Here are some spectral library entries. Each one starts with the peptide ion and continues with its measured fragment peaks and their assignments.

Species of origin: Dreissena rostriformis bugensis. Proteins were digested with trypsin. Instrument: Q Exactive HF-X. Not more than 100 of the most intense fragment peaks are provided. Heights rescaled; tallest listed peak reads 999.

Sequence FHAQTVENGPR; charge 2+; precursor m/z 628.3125
{"mz": 101.071, "i": 219} Q immonium / {"mz": 102.906, "i": 65} / {"mz": 105.066, "i": 918}
{"mz": 110.072, "i": 407} H immonium / {"mz": 120.081, "i": 427} F immonium / {"mz": 129.102, "i": 296}
{"mz": 130.086, "i": 92} / {"mz": 131.092, "i": 78} / {"mz": 133.043, "i": 144}
{"mz": 133.060, "i": 78} / {"mz": 147.113, "i": 175} / {"mz": 165.068, "i": 79}
{"mz": 166.061, "i": 245} / {"mz": 171.077, "i": 82} / {"mz": 175.119, "i": 88} y1
{"mz": 181.061, "i": 420} / {"mz": 183.116, "i": 72} / {"mz": 198.088, "i": 95}
{"mz": 199.072, "i": 198} / {"mz": 209.104, "i": 110} / {"mz": 213.674, "i": 155}
{"mz": 216.098, "i": 994} / {"mz": 231.114, "i": 74} / {"mz": 235.107, "i": 90}
{"mz": 244.093, "i": 171} / {"mz": 257.140, "i": 249} a2 / {"mz": 263.103, "i": 141}
{"mz": 268.108, "i": 252} / {"mz": 285.134, "i": 794} b2 / {"mz": 290.082, "i": 92}
{"mz": 307.144, "i": 413} / {"mz": 327.126, "i": 67} / {"mz": 337.160, "i": 74} internal HAQ
{"mz": 356.172, "i": 258} b3 / {"mz": 391.160, "i": 68} / {"mz": 410.249, "i": 147}
{"mz": 418.173, "i": 83} / {"mz": 443.234, "i": 148} y4 / {"mz": 509.212, "i": 76}
{"mz": 550.230, "i": 149} / {"mz": 554.778, "i": 252} y10 2+ / {"mz": 580.246, "i": 70}
{"mz": 599.217, "i": 93} / {"mz": 610.794, "i": 74} / {"mz": 619.306, "i": 68} p-H2O 2+
{"mz": 638.754, "i": 119} / {"mz": 661.261, "i": 147} / {"mz": 671.344, "i": 89} y6
{"mz": 678.287, "i": 208} / {"mz": 693.781, "i": 144} / {"mz": 694.268, "i": 155}
{"mz": 727.291, "i": 82} / {"mz": 760.297, "i": 125} / {"mz": 772.395, "i": 244} y7
{"mz": 815.342, "i": 282} / {"mz": 833.828, "i": 101} / {"mz": 869.320, "i": 76}
{"mz": 876.727, "i": 78} / {"mz": 883.433, "i": 110} y8-NH3 / {"mz": 886.389, "i": 209}
{"mz": 900.454, "i": 278} y8 / {"mz": 971.496, "i": 999} y9 / {"mz": 1176.448, "i": 77}
{"mz": 1276.502, "i": 94}
ID confidence: 0.99